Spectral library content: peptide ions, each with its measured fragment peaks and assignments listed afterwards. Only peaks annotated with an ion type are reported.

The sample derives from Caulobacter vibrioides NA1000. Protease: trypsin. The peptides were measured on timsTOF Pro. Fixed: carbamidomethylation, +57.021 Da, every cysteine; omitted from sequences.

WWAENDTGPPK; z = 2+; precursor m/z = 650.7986
(928.44, 100) [y9] (345.17, 50) [a2]
(910.44, 19) [y9-18] (398.24, 19) [y4]
(1114.53, 14) [y10] (341.22, 12) [y3]
(499.29, 12) [y5] (728.35, 9) [y7]
Confidence: confident

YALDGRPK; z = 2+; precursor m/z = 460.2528
(685.40, 100) [y6] (572.31, 91) [y5]
(756.43, 53) [y7] (457.29, 39) [y4]
(442.24, 17) [internal-LDGR] (739.41, 10) [y7-17]
(667.38, 8) [y6-18] (668.37, 8) [y6-17]
(235.10, 8) [b2] (463.22, 3) [b4]
(244.16, 3) [y2]
Confidence: confident

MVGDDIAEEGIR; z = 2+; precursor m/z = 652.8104
(1074.50, 100) [y10] (674.35, 76) [y6]
(787.43, 19) [y7] (474.27, 12) [y4]
(231.12, 12) [b2] (203.12, 11) [a2]
(603.31, 10) [y5] (1017.49, 10) [y9]
(587.79, 9) [y11(2+)+i] (587.29, 9) [y11(2+)]
(403.16, 8) [b4] (528.75, 8) [y10-18(2+)]
(578.29, 5) [y11-18(2+)] (500.23, 5) [y9-18(2+)]
(401.17, 4) [internal-GDDI] (684.30, 3) [b7-18]
Confidence: confident